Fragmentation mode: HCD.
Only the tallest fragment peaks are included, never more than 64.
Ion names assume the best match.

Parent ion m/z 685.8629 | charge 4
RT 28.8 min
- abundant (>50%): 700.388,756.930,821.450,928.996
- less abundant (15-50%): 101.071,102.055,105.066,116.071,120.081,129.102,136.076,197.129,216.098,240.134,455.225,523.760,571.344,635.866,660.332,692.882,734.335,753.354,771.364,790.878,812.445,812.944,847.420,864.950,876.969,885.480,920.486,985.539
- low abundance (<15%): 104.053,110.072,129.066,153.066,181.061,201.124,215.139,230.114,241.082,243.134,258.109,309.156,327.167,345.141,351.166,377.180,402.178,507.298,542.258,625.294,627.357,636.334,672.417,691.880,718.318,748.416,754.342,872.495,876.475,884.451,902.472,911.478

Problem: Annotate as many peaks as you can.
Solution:
m/z 672.417: y5
m/z 872.495: y7 +AE
m/z 571.344: y9²⁺ +LR
m/z 635.866: y10²⁺ +E
m/z 700.388: y11²⁺ +E
m/z 756.930: y12²⁺ +L
m/z 821.450: y13²⁺ +E
m/z 885.480: y14²⁺ +Q
m/z 928.996: y15²⁺ +S
m/z 985.539: y16²⁺ +I
m/z 240.134: b2 +[Gln->pyro-Glu]-QK
m/z 327.167: b3 +S
m/z 455.225: b4 +Q
m/z 542.258: b5 +S
m/z 771.364: b7 +TQ
m/z 884.451: b8 +I
m/z 129.102: y1-H2O
m/z 627.357: y10-NH3²⁺
m/z 691.880: y11-NH3²⁺
m/z 748.416: y12-NH3²⁺
m/z 812.445: y13-H2O²⁺
m/z 812.944: y13-NH3²⁺
m/z 876.475: y14-H2O²⁺
m/z 876.969: y14-NH3²⁺
m/z 920.486: y15-NH3²⁺
m/z 309.156: b3-H2O
m/z 625.294: b6-H2O
m/z 753.354: b7-H2O
m/z 754.342: b7-NH3
m/z 377.180: b7-H2O²⁺
m/z 201.124: IS internal
m/z 215.139: EL-CO internal
m/z 216.098: SQ internal
m/z 230.114: TQ internal
m/z 243.134: EL internal
m/z 258.109: QE internal
m/z 345.141: SQE internal
m/z 101.071: immonium Q
m/z 102.055: immonium E

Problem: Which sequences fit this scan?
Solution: [Gln->pyro-Glu]-QKSQSTQISQELEELRAEQQRLK 0.99

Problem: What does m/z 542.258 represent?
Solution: You are looking at b5 at m/z 542.258, which corresponds to the first 5 residues (QKSQS), charge 1+.

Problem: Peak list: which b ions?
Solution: b2, b3, b4, b5, b7 and b8.

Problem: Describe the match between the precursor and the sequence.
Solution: A theoretical m/z of 685.8611 puts the error at +2.7 ppm.